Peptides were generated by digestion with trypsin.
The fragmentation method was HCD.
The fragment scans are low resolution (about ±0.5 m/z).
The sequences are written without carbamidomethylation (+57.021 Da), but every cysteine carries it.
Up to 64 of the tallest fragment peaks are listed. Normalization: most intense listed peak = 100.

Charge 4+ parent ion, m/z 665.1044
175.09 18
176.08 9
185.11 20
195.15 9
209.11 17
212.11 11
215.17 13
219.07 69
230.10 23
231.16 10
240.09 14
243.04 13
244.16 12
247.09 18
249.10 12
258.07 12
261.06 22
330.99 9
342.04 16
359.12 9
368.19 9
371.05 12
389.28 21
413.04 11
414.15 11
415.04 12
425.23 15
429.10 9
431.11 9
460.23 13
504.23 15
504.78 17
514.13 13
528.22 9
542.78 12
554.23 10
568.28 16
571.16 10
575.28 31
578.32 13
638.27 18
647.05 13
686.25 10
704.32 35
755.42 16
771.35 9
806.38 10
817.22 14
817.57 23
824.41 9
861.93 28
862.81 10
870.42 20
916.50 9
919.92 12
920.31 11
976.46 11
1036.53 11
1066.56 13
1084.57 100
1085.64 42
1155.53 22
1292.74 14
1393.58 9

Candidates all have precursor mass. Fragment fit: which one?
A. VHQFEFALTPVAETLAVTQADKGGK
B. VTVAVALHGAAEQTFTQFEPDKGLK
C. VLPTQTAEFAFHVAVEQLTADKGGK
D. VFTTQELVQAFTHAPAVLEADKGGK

Choose D, VFTTQELVQAFTHAPAVLEADKGGK.

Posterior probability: 0.99
Annotated peaks:
y3: 261.06
y4: 389.28
y4++: 195.15
y5: 504.23
y6: 575.28
y7: 704.32
y8: 817.57
y9: 916.50
y11: 1084.57
y11++: 542.78
y12++: 578.32
y13: 1292.74
y13++: 647.05
y14: 1393.58
y16++: 806.38
y17++: 870.42
y18++: 919.92
y19++: 976.46
b2: 247.09
y3-H2O: 243.04
y7-H2O: 686.25
y11-H2O: 1066.56
b4-H2O: 431.11
a2: 219.07
y12 or y22++: 1155.53
y11 isotope: 1085.64